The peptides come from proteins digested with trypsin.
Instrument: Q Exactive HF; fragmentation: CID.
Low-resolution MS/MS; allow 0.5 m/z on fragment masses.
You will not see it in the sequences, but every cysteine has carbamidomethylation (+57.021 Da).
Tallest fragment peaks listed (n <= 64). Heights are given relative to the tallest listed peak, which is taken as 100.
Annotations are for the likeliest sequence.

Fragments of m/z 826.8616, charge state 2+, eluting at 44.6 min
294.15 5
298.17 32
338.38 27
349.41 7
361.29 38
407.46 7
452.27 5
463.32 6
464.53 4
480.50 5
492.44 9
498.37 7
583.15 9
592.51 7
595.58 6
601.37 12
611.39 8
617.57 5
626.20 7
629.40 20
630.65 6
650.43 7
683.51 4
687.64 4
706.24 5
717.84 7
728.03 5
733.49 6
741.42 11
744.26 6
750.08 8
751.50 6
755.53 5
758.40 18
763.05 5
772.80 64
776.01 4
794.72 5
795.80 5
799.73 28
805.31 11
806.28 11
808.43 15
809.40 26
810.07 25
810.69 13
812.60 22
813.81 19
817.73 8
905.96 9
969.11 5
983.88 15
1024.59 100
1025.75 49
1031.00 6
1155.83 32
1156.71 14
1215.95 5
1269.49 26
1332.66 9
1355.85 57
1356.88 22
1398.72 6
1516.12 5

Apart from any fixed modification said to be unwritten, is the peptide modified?
None to report.

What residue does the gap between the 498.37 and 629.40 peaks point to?
The residue mass of methionine (M) is 131.04, which matches the gap of 131.03.

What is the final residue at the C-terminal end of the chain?
Arginine, i.e. R.

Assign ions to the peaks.
349.41 = y3 +SSR; 463.32 = y4 +N; 812.60 = y7 +SVY; 1024.59 = y9 +PD; 1155.83 = y10 +M; 1355.85 = y12 +SL; 758.40 = y13(2+) +C; 298.17 = b2 +HC; 498.37 = b4 +SL; 629.40 = b5 +M; 794.72 = y7-18; 480.50 = b4-18; 611.39 = b5-18; 601.37 = a5; 1025.75 = y9 isotope; 1156.71 = y10 isotope; 1356.88 = y12 isotope

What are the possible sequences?
HCSLMPDSVYNSSR, probability 99%

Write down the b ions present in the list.
b2, b4 and b5.

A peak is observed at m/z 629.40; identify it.
Assignment for m/z 629.40: b5, i.e. the first 5 residues (HCSLM), charge 1+.

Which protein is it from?
N-terminal acetyltransferase A complex auxiliary subunit NAA15 (NAA15, Q8VZM1), residues 851 to 864 (not unique: other genes encoding it, 2).

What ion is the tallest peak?
That peak, m/z 1024.59, is y9: the last 9 residues (PDSVYNSSR), charge 1+.